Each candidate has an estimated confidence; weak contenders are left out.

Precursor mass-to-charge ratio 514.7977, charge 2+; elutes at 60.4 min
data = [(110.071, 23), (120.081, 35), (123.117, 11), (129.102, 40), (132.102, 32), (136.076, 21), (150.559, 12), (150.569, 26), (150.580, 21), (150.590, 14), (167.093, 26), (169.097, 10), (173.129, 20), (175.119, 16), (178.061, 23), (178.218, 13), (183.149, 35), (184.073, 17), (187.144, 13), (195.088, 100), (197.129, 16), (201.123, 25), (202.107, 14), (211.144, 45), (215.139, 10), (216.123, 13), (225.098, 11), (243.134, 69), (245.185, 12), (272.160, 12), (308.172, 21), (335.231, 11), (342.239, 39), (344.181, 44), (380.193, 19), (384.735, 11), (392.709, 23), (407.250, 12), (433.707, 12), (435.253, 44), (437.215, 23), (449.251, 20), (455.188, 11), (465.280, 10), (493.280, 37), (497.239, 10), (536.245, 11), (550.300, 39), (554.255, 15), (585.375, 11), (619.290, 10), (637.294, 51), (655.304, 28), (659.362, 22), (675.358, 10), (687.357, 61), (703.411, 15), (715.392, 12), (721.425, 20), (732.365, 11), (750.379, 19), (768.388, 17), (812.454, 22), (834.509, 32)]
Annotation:
ion	m/z
immonium H	110.07
y1+	132.10
a2+	167.09
b2+	195.09
y2+	245.19
b3+	308.17
y3+	342.24
b6++	344.18
int(HIE)	380.19
b7++	392.71
b4+	437.22
b8++	449.25
int(HIEL)	493.28
b5+	550.30
a6+	659.36
b6+	687.36
y6-H2O+	703.41
y6+	721.43
y7+	834.51
Candidate sequences:
#1 GHIELHPLL	confident
Elemental formula: C48H77N13O12
Precursor error: -0.6 ppm
Cleavages seen: 7 of 8
Species: Homo sapiens

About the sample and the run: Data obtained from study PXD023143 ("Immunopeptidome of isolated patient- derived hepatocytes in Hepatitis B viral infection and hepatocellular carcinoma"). Taxon: Homo sapiens. The sample: extract: HLA-I bound peptides (immunoprecipitation). Prep note: protease digestion skipped. Instrument: Orbitrap Fusion Lumos; fragmentation: HCD.